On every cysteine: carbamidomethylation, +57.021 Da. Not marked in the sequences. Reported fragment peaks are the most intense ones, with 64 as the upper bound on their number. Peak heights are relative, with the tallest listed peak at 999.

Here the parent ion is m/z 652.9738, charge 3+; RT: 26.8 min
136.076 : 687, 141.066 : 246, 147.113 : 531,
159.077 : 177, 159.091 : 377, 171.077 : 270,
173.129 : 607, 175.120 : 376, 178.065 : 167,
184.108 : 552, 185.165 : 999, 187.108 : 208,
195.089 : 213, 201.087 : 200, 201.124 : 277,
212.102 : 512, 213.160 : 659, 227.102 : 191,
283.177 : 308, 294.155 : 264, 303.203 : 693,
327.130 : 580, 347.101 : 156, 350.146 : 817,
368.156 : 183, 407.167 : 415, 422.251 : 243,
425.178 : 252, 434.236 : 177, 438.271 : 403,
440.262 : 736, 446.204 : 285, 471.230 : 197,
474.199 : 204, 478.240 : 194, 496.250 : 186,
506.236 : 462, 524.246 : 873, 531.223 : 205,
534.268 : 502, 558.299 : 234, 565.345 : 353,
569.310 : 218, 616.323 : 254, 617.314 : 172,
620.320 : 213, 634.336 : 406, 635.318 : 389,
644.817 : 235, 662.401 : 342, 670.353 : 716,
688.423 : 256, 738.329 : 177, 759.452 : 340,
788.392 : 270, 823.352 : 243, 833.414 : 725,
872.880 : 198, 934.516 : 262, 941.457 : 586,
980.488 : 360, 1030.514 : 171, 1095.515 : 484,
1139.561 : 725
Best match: LVVGECCPTPSHWSATR (high)
Modifications: only the fixed ones
Error: +0.7 ppm
Explained intensity: 22%
Cleavages seen: 7 of 16
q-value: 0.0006
Cleavage: one end was not made by the enzyme
Annotated peaks:
136.076 : 687 = unassigned, 141.066 : 246 = unassigned, 147.113 : 531 = unassigned,
159.077 : 177 = unassigned, 159.091 : 377 = W immonium, 171.077 : 270 = unassigned,
173.129 : 607 = unassigned, 175.120 : 376 = y1, 178.065 : 167 = unassigned,
184.108 : 552 = unassigned, 185.165 : 999 = a2, 187.108 : 208 = unassigned,
195.089 : 213 = unassigned, 201.087 : 200 = unassigned, 201.124 : 277 = unassigned,
212.102 : 512 = unassigned, 213.160 : 659 = b2, 227.102 : 191 = unassigned,
283.177 : 308 = unassigned, 294.155 : 264 = unassigned, 303.203 : 693 = unassigned,
327.130 : 580 = unassigned, 347.101 : 156 = int. GEC, 350.146 : 817 = unassigned,
368.156 : 183 = unassigned, 407.167 : 415 = unassigned, 422.251 : 243 = unassigned,
425.178 : 252 = unassigned, 434.236 : 177 = y4, 438.271 : 403 = unassigned,
440.262 : 736 = unassigned, 446.204 : 285 = int. WSAT, 471.230 : 197 = y8(2+),
474.199 : 204 = unassigned, 478.240 : 194 = unassigned, 496.250 : 186 = unassigned,
506.236 : 462 = unassigned, 524.246 : 873 = unassigned, 531.223 : 205 = unassigned,
534.268 : 502 = unassigned, 558.299 : 234 = unassigned, 565.345 : 353 = unassigned,
569.310 : 218 = unassigned, 616.323 : 254 = unassigned, 617.314 : 172 = unassigned,
620.320 : 213 = y5, 634.336 : 406 = unassigned, 635.318 : 389 = unassigned,
644.817 : 235 = unassigned, 662.401 : 342 = unassigned, 670.353 : 716 = unassigned,
688.423 : 256 = unassigned, 738.329 : 177 = unassigned, 759.452 : 340 = unassigned,
788.392 : 270 = unassigned, 823.352 : 243 = y14(2+), 833.414 : 725 = unassigned,
872.880 : 198 = y15(2+), 934.516 : 262 = unassigned, 941.457 : 586 = y8,
980.488 : 360 = unassigned, 1030.514 : 171 = unassigned, 1095.515 : 484 = unassigned,
1139.561 : 725 = y10

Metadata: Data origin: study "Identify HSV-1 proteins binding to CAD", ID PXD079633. Species of origin: Homo sapiens. The sample: strain: HEK293T; material: cell lysate; genotype: overexpression of Flag-tagged CAD; treatment: HSV-1 infection. Proteolytic enzyme: trypsin. The fragmentation method was HCD, and the measurements were made on Q Exactive.